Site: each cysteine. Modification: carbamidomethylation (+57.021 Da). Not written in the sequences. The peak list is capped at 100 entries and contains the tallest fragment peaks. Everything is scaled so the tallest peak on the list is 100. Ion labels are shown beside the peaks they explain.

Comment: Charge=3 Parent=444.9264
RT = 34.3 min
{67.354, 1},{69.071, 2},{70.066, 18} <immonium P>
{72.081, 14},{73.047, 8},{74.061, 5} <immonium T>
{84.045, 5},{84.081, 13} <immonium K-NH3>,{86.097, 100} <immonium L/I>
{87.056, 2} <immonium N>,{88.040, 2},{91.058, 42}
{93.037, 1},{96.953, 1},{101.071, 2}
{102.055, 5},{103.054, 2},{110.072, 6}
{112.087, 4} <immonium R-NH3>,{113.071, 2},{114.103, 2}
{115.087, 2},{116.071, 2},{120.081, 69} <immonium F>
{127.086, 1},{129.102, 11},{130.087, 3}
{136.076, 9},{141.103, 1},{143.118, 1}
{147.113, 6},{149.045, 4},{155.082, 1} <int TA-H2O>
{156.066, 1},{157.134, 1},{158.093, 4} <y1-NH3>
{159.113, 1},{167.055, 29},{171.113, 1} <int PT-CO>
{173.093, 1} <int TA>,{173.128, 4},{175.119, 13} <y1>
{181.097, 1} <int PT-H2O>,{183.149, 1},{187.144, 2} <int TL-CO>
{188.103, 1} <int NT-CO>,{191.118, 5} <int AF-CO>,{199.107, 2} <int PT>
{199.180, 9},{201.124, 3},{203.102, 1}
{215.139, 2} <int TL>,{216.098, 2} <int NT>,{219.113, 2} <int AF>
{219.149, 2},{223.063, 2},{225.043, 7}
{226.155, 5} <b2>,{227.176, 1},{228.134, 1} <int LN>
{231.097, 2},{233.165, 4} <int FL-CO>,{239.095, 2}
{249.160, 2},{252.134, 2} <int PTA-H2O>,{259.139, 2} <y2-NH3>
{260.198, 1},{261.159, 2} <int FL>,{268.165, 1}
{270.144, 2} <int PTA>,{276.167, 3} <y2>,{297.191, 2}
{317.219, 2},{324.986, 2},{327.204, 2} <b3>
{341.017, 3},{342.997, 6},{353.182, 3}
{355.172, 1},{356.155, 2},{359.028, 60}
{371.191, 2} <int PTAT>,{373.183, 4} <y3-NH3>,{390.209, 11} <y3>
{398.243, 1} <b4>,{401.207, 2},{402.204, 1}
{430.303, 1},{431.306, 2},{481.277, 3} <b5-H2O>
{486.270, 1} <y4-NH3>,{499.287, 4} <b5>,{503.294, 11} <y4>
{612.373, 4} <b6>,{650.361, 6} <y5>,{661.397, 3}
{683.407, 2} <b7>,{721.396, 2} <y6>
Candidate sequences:
1) KPTATLAFLNTR	99%
Mods: none; Molecular formula: C60H101N17O17; Monoisotopic mass: 1331.7561 Da; Share of listed intensity explained: 52%; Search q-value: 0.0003; Order taken from the database: K1-P2

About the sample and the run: Protease: trypsin. The fragments were produced by HCD.